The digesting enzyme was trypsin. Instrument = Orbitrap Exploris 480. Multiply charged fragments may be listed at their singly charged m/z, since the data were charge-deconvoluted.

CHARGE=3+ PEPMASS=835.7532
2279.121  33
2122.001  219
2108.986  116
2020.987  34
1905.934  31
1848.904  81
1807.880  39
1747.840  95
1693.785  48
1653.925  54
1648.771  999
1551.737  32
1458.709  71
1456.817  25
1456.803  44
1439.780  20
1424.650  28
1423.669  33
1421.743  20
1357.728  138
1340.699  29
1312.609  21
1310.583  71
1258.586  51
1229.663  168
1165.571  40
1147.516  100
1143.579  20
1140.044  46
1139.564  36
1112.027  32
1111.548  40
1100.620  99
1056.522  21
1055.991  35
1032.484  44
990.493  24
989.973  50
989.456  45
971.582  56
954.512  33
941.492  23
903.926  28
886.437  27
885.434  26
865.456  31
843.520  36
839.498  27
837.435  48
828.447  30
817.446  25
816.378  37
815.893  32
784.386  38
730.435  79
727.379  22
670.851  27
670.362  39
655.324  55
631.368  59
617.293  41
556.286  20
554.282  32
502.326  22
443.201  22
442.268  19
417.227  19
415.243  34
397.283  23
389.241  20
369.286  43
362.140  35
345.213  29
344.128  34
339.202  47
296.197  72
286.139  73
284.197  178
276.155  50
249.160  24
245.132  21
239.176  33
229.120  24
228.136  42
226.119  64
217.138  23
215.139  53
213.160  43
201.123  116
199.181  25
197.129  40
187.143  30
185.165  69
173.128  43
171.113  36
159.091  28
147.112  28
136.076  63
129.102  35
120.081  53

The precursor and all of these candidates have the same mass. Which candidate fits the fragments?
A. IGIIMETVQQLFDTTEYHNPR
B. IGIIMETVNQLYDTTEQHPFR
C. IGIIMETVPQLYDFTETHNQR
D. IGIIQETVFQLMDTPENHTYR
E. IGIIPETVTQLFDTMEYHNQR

Candidate C.

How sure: very high, 99%
Labelled peaks:
| m/z | ion |
|---|---|
| 120.08 | Imm-F |
| 136.08 | Imm-Y |
| 171.11 | b2 |
| 284.20 | b3 |
| 339.20 | internal-PQL |
| 344.13 | internal-MET-H2O |
| 362.14 | internal-MET |
| 369.29 | a4 |
| 397.28 | b4 |
| 415.24 | internal-GIIM |
| 417.23 | y3 |
| 554.28 | y4 |
| 617.29 | internal-PQLYD |
| 655.32 | y5 |
| 784.39 | y6 |
| 815.89 | y13-H2O²⁺ |
| 816.38 | y13-NH3²⁺ |
| 885.43 | y7 |
| 886.44 | y7 13C |
| 989.46 | y16²⁺ |
| 1032.48 | y8 |
| 1111.55 | y18²⁺ |
| 1147.52 | y9 |
| 1310.58 | y10 |
| 1423.67 | y11 |
| 1551.74 | y12 |
| 1648.77 | y13 |
| 1747.84 | y14 |
| 1848.90 | y15 |
| 2108.99 | y17 |